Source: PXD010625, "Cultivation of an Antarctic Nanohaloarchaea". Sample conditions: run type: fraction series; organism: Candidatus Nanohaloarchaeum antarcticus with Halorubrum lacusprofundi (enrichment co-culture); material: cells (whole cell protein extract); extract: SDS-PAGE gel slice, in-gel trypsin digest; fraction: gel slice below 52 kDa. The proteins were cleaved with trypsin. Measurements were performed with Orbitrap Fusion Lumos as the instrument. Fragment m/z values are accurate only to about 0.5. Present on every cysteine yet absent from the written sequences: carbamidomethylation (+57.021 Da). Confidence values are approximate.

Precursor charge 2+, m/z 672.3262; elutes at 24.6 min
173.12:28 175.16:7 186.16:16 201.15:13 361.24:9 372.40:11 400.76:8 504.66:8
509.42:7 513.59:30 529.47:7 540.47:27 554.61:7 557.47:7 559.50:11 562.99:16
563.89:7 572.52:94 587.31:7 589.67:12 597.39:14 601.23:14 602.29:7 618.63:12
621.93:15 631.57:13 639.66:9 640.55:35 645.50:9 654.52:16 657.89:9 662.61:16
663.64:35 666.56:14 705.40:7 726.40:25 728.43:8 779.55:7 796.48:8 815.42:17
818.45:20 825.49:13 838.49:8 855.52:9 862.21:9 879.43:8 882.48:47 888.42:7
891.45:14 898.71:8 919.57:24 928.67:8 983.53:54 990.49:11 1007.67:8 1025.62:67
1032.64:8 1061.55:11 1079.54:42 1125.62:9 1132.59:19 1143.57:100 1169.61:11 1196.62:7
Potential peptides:
  TVCTGVEM[Oxidation]FRK (confident, 99%)
Modified residues: oxidation on M8
Molecular formula: C56H94N16O18S2
Intensity explained: 40%
Observed mass: 1342.638 Da
Order not shown by the fragments: M8-K11
Matched peaks: 597.39 = y4 | 726.40 = y5 | 825.49 = y6 | 882.48 = y7 | 983.53 = y8 | 1143.57 = y9 | 572.52 = y9++ | 621.93 = y10++ | 201.15 = b2 | 361.24 = b3 | 173.12 = a2 | 1169.61 = a10 | 663.64 = parent-H2O++